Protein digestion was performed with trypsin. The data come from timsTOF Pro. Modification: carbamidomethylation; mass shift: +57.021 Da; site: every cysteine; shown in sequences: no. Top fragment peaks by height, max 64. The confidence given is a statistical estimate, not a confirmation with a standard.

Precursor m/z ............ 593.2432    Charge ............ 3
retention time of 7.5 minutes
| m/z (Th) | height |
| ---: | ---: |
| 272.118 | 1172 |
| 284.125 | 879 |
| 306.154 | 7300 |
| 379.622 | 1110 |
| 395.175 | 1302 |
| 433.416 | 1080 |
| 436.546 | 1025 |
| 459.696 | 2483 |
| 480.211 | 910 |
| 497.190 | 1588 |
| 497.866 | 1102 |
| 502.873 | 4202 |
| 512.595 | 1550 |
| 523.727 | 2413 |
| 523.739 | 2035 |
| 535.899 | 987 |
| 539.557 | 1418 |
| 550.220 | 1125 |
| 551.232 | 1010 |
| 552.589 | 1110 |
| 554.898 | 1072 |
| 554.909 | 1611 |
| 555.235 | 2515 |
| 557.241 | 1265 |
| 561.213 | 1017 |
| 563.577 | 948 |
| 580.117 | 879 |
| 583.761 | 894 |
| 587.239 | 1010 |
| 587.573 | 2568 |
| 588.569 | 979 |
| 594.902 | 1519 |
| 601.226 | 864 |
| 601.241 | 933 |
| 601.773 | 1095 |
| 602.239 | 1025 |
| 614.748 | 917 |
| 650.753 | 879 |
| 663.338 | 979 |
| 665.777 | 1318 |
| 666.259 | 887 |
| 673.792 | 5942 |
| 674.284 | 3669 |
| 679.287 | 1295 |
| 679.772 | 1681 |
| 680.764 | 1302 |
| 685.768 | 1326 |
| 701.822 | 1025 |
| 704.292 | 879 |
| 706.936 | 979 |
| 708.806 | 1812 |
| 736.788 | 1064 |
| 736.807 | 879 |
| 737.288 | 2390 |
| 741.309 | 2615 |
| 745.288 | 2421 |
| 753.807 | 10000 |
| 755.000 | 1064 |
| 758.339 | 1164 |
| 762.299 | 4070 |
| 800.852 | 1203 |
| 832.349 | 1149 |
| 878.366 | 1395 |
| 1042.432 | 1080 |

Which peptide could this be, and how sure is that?
DGVCYHQRPDEN(deam)MR
Reliability: very high
Also possible: none in contention

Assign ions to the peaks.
[(272.118, "b3"), (306.154, "y2"), (502.873, "y11(3+)"), (523.739, "y8(2+)"), (535.899, "y12(3+)"), (550.220, "y4"), (557.241, "b9(2+)"), (587.239, "p-H2O(3+)"), (587.573, "p-NH3(3+)"), (614.748, "b10(2+)"), (673.792, "y10(2+)"), (736.788, "b12(2+)"), (753.807, "y11(2+)"), (762.299, "y6")]